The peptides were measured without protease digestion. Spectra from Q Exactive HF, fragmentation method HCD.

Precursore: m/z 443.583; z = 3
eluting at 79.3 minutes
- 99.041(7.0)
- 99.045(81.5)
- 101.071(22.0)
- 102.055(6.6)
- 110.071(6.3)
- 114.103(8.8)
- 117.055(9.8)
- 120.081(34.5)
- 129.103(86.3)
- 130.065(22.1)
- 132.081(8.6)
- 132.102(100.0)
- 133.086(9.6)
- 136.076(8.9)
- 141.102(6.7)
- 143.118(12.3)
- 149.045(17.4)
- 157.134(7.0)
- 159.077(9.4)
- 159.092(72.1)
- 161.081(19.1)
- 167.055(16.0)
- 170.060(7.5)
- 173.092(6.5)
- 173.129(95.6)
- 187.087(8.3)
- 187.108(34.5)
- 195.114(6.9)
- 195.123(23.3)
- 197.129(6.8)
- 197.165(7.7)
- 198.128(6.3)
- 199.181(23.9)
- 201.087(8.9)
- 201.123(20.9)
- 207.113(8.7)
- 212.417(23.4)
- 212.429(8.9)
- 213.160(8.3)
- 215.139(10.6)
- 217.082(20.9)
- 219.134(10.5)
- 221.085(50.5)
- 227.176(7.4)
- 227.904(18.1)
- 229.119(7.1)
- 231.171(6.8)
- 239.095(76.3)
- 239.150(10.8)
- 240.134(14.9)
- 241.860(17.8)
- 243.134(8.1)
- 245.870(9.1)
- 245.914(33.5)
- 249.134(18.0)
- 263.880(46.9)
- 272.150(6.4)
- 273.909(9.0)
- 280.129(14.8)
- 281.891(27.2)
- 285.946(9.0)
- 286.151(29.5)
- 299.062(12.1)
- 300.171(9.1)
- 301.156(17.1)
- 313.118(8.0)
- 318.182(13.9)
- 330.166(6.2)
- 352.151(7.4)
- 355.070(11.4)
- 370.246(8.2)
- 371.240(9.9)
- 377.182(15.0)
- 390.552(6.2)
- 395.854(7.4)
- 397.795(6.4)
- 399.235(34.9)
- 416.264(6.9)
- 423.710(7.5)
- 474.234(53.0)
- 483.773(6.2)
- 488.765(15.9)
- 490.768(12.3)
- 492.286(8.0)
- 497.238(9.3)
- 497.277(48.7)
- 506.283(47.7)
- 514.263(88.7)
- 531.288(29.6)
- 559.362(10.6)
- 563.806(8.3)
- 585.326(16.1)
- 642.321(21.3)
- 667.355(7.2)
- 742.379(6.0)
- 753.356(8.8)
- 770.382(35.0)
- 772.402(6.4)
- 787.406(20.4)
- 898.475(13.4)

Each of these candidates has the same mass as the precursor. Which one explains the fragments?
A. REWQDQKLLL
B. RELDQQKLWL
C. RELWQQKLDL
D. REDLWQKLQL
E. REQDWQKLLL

B, that is, RELDQQKLWL. b and y ions matched in the spectrum: 2 for A, 10 for B, 3 for C, 3 for D and 2 for E.

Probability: 0.99
Assigned peaks:
mz,ion
132.102,y1
318.182,y2
559.362,y4
286.151,b2
399.235,b3
514.263,b4
642.321,b5
770.382,b6
898.475,b7
506.283,b8++
300.171,y2-H2O
497.238,b4-NH3
753.356,b6-NH3
377.182,b6-NH3++
497.277,b8-H2O++
371.240,a3
370.246,internal QKL
101.071,imm(Q)
102.055,imm(E)
159.092,imm(W)